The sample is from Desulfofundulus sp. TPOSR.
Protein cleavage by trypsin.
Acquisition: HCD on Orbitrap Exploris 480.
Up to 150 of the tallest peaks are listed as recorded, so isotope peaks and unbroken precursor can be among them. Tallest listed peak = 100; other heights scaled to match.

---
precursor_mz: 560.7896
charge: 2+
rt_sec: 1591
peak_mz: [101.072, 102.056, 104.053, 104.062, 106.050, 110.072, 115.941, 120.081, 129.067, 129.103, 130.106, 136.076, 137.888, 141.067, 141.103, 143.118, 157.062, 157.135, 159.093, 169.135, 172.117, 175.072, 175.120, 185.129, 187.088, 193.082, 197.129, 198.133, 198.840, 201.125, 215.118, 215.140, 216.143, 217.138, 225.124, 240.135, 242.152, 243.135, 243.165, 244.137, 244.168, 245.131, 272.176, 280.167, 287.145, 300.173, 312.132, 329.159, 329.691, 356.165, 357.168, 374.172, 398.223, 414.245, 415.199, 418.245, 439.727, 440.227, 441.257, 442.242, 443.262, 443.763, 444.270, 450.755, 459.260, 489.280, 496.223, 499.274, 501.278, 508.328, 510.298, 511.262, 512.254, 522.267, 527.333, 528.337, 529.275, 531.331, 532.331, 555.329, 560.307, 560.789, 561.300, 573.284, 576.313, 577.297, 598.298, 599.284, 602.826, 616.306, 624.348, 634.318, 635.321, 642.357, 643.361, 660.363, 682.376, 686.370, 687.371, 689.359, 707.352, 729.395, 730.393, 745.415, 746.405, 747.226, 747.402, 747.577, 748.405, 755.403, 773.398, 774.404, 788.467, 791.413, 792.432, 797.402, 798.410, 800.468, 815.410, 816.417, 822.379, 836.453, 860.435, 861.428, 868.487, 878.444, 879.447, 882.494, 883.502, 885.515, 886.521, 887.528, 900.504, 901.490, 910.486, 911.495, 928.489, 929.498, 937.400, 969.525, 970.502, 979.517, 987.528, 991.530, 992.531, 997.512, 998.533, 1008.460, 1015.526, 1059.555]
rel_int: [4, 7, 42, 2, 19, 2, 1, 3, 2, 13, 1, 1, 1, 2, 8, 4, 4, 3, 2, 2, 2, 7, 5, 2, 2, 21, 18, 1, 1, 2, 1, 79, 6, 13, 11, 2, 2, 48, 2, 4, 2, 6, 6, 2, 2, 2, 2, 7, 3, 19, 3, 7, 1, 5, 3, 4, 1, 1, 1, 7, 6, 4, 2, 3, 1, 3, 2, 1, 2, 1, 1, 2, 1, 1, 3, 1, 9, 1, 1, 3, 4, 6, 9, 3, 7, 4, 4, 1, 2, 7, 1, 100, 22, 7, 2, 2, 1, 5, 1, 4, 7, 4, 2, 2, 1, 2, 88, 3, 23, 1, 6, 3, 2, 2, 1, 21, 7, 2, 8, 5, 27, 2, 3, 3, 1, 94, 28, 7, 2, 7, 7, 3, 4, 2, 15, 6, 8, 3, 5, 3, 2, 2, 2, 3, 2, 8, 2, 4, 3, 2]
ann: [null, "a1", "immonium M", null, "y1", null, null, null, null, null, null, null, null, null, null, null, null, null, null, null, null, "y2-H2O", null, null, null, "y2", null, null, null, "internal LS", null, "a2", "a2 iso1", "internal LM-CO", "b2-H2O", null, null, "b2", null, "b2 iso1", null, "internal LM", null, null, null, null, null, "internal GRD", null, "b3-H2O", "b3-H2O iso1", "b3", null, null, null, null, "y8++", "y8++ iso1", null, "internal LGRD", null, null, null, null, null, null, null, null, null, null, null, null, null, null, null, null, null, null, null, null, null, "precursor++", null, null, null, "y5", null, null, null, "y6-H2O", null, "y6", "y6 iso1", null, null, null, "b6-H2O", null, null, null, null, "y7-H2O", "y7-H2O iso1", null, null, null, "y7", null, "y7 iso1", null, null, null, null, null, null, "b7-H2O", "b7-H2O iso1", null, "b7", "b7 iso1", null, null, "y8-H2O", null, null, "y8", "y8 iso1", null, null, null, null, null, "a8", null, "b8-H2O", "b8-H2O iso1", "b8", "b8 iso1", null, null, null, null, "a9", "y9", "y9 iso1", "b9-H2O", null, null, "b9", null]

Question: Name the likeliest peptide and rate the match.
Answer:
- ELMLGRDLSS (prob. 0.99)
Another precursor seems to contribute: LWDMSAAATR, charge 2, m/z 561.28; its peaks: 175.120 -> y1 | 300.173 -> b2 | 415.199 -> b3 | 418.245 -> y4 | 489.280 -> y5 | 576.313 -> y6 | 707.352 -> y7 | 822.379 -> y8 | 1008.460 -> y9